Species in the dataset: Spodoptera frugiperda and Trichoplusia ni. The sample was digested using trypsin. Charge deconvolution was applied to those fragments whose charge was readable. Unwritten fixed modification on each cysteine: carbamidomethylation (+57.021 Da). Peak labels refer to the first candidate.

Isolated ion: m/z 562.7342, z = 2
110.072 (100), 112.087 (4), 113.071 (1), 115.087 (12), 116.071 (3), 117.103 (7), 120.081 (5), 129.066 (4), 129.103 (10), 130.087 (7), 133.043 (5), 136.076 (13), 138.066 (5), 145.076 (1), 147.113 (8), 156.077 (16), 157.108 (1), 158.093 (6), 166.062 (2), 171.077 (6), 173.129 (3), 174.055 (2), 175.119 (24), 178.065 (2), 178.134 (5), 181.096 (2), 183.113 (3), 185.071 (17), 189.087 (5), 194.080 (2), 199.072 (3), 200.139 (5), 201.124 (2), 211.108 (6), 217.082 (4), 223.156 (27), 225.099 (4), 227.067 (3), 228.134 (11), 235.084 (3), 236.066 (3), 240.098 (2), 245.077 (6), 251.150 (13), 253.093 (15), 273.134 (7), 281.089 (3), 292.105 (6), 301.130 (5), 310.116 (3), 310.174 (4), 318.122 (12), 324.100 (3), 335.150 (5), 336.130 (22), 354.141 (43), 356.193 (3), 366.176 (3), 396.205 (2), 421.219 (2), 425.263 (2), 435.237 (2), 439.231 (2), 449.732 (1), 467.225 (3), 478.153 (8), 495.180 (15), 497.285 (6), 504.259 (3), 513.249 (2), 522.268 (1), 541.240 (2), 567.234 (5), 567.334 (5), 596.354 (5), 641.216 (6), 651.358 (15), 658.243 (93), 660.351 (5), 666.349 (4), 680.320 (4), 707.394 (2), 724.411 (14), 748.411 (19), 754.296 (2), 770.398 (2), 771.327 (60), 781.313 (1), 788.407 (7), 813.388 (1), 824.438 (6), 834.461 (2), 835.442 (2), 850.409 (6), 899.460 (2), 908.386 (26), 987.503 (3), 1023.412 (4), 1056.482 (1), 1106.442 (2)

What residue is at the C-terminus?
Arginine (R).

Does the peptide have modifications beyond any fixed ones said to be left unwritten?
No.

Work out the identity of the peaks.
110.072  immonium H
112.087  immonium R-NH3
133.043  immonium C(cam)
136.076  immonium Y
157.108  y1-H2O+
158.093  y1-NH3+
175.119  y1+
189.087  a2+
199.072  b2-H2O+
217.082  b2+
223.156  internal HI-CO
225.099  internal DH-CO
251.150  internal HI
253.093  internal DH
318.122  y2-NH3+
324.100  internal YC
335.150  y2+
336.130  b3-H2O+
354.141  b3+
366.176  internal DHI
439.231  a4+
467.225  b4+
478.153  y3-NH3+
495.180  y3+
641.216  y4-NH3+
658.243  y4+
754.296  y5-NH3+
771.327  y5+
908.386  y6+
1023.412  y7+

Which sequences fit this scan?
1. TDHIYCCR 99%

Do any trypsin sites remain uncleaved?
No, none.

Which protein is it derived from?
proteasome endopeptidase complex (LOC118263013, A0A2H1VFD5, Spodoptera frugiperda), residues 63 to 70 (not unique: other genes encoding it, 1).